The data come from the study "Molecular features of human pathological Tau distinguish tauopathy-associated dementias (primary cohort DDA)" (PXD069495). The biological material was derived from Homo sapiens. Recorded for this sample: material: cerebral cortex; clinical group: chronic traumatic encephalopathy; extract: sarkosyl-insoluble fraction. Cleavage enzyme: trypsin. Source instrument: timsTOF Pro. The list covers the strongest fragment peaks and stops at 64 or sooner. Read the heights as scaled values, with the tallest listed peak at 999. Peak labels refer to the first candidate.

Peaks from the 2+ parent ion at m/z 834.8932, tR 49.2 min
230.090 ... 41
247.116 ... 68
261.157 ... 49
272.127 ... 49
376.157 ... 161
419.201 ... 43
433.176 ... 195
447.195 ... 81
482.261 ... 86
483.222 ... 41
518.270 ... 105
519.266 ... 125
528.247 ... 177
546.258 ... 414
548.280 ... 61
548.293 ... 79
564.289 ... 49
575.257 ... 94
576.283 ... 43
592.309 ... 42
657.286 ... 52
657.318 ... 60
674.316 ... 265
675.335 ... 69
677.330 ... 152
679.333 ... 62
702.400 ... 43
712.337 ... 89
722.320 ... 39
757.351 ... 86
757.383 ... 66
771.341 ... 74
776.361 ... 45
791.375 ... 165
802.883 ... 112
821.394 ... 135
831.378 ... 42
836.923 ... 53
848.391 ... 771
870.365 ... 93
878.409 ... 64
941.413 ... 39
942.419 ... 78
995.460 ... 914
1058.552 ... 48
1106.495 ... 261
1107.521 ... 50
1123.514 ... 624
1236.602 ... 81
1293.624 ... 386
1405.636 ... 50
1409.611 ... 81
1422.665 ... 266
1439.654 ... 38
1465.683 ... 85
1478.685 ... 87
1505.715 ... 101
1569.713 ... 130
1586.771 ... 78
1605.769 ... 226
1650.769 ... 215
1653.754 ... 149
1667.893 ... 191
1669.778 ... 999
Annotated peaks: y2 (261.157), y4 (548.280), y5 (677.330), y6 (791.375), y7 (848.391), y8 (995.460), y9 (1123.514), y10 (1236.602), y11 (1293.624), y12 (1422.665), y13 (1569.713), b2 (247.116), b3 (376.157), b4 (433.176), b5 (546.258), b6 (674.316), b7 (821.394), b8 (878.409), y7-NH3 (831.378), y9-NH3 (1106.495), y12-NH3 (1405.636), y13-H2O++ (776.361), b5-CH4SO (482.261), b5-H2O (528.247), b6-NH3 (657.286), b7-CH4SO (757.383), int. QFGN (447.195)
Candidate: VM[Oxidation]EGLQFGNEC[Propionamide]LNK, almost certain, 99%
Modifications: oxidation on M2 and propionamide on C11
Molecular formula: C70H113N19O24S2
Calculated monoisotopic mass: 1667.7647 Da
Error: +4.3 ppm
Backbone bonds with an ion: 11 of 13
Organism: Homo sapiens